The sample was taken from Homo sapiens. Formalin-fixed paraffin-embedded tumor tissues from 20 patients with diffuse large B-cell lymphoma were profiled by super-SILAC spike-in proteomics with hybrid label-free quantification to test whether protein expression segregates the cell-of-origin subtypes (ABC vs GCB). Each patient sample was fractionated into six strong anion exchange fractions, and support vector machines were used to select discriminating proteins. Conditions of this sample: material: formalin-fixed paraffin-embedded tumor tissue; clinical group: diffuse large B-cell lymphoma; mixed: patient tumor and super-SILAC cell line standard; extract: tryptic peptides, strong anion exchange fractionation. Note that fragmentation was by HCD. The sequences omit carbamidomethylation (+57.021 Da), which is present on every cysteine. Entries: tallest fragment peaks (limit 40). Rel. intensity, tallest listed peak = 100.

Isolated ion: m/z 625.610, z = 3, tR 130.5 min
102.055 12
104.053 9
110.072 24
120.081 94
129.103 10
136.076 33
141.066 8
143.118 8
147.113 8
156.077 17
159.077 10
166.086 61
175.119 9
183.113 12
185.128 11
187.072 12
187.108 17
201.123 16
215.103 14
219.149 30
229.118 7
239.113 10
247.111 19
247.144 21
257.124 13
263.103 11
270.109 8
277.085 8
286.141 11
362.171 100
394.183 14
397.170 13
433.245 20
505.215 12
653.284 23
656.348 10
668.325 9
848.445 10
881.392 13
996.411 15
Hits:
  VM[+15.9949]EGLDAFDDLMQHTH	90%
Modifications: oxidation on M2
Matched intensity: 40%
Backbone bonds with an ion: 7 of 15
Protein match: Prostaglandin E synthase 2 (PTGES2, Q9H7Z7)
Location: 343-358
Taxon: Homo sapiens
Observed mass: 1873.808 Da
Assignments:
156.077  y1
257.124  y2
394.183  y3
653.284  y5
881.392  y7
996.411  y8
247.111  b2
239.113  y2-H2O
505.215  y4-NH3
183.113  b2-CH4SO
668.325  b7-CH4SO
286.141  internal-GLD
102.055  imm. E
104.053  imm. M
110.072  imm. H
120.081  imm. F